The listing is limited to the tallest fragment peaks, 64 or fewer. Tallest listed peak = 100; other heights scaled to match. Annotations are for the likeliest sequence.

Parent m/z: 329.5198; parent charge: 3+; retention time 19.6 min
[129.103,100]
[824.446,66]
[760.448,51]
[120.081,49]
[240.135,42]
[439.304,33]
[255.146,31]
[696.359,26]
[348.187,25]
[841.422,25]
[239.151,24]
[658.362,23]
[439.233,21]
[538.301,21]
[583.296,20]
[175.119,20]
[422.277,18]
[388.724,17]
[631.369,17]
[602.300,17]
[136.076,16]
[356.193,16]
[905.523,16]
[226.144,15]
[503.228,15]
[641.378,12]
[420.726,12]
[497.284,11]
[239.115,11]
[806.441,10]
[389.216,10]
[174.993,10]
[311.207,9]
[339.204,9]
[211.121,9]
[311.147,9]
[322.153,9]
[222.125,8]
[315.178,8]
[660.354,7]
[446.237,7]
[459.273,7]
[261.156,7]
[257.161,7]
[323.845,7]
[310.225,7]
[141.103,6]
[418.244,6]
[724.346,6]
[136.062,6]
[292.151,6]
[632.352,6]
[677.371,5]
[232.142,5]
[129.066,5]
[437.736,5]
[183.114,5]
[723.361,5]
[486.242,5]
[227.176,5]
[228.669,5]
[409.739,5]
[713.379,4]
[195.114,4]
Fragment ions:
- y2, 255.15
- y3, 356.19
- y4, 503.23
- y5, 602.30
- b2, 257.16
- b5, 631.37
- y4-CH4SO, 439.23
- y5-CH4SO, 538.30
- y6-NH3, 713.38
- y7-NH3, 841.42
- y7-H2O^2, 420.73
- b2-H2O, 239.15
- b2-NH3, 240.14
- b2-H2O^2, 120.08
- parent-NH3^3, 323.85
Rank 1: KQKVM(+15.99)THV [0.99]
Modifications: oxidation on M5
Chemical formula: C42H75N13O12S
Calculated monoisotopic mass: 985.5379 Da
Share of listed intensity explained: 31%
Residues the ladder does not order: K1-Q2, H7-V8

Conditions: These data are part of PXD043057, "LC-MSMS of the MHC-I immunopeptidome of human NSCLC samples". Organism: Homo sapiens. Proteogenomic study of the MHC class I immunopeptidome of primary non-small cell lung cancer tumors, using sample-specific RNA-seq databases to identify MHC I-associated peptides and classify them as mutated or unmutated tumor antigens. All runs are tumor samples from individual patients, some injected twice, with no treatment or control groups. Sample conditions: material: lung tumor tissue; clinical group: non-small cell lung carcinoma; extract: MHC class I immunoprecipitation (W6/32), eluted peptides. Undigested sample; no protease applied. The instrument was orbitrap.